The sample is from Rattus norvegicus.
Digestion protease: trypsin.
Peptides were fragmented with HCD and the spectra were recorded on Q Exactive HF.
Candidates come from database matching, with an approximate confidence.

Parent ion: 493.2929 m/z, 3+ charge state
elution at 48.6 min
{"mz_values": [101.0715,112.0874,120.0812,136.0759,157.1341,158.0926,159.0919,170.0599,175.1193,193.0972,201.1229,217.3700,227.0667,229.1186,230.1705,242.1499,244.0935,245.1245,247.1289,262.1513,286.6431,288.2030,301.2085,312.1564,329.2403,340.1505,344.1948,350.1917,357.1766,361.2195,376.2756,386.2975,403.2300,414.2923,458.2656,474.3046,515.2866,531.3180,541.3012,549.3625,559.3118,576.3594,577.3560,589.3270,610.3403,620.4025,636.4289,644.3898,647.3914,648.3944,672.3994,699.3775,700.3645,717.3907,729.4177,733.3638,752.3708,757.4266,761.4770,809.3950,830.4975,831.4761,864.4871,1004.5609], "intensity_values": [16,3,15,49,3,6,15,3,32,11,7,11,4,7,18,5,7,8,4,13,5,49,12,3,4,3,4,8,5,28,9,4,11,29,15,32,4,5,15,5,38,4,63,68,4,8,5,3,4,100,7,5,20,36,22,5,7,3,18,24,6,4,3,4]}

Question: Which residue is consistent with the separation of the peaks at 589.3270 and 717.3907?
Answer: They sit 128.0637 apart, and that matches glutamine (Q) (residue mass 128.0586).

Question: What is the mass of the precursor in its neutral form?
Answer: The m/z less the proton mass (1.00728), all multiplied by 3, is 1476.857 Da.

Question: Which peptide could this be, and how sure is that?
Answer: [+229.1629]-ALYALQDIVSR, probability 99%

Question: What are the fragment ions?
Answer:
101.0715  Imm-Q
112.0874  Imm-R-NH3
136.0759  Imm-Y
158.0926  y1-NH3
175.1193  y1
201.1229  int. DI-CO
229.1186  int. DI
230.1705  tag ion
242.1499  int. LQ
244.0935  int. QD
245.1245  y2-NH3
262.1513  y2
301.2085  b1
344.1948  y3-NH3
350.1917  y6-H2O 2+
357.1766  int. LQD
361.2195  y3
386.2975  a2
414.2923  b2
474.3046  y4
549.3625  a3
577.3560  b3
589.3270  y5
620.4025  a4
648.3944  b4
699.3775  y6-H2O
700.3645  y6-NH3
717.3907  y6
761.4770  b5
1004.5609  b7
Looks chimeric with: [+229.1629]-PMTLGYWDIR (3+, m/z 494.27): y2 288.2030, y3 403.2300, b2 458.2656, b3 559.3118, b4 672.3994, b5 729.4177, y5 752.3708, y6 809.3950